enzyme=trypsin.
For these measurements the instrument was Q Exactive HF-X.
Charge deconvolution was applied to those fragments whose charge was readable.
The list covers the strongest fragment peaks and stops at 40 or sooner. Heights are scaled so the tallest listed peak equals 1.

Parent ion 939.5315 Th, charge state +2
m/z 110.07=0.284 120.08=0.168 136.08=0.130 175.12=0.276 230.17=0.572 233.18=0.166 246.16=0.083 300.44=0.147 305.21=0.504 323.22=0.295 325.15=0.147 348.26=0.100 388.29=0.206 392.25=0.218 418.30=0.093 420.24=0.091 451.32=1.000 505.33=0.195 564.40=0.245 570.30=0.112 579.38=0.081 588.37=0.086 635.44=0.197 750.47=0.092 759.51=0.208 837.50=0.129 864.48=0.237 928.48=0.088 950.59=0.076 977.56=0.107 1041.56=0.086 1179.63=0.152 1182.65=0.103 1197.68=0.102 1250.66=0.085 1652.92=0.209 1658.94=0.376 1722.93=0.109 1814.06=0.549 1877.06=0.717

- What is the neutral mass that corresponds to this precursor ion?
  Evaluating 2 × (m/z − 1.00728) gives 1877.048 Da.

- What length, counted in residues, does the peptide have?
  It has 11 residues.

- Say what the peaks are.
  451.32 is y1 +K[+304.2071]; 564.40 is y2 +L; 635.44 is y3 +A; 750.47 is y4 +D; 837.50 is y5 +S; 950.59 is y6 +I; 392.25 is b1 +[+304.2071]-S; 505.33 is b2 +L; 928.48 is b5 +M[+15.9949]FE; 1041.56 is b6 +I; 588.37 is b3-CH4SO; 864.48 is b5-CH4SO; 977.56 is b6-CH4SO; 1179.63 is b8-CH4SO; 1250.66 is b9-CH4SO; 120.08 is imm(F); 305.21 is tag ion

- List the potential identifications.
  [+304.2071]-SLM[+15.9949]FEISDALK[+304.2071] (99%)

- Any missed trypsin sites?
  It has none.

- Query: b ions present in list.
  b1, b2, b5 and b6.

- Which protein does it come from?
  Target of Nesh-SH3 (ABI3BP, Q7Z7G0), residues 290 to 300.

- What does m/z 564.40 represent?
  Ion y2 is the peak at m/z 564.40: the last 2 residues (LK), charge 1+.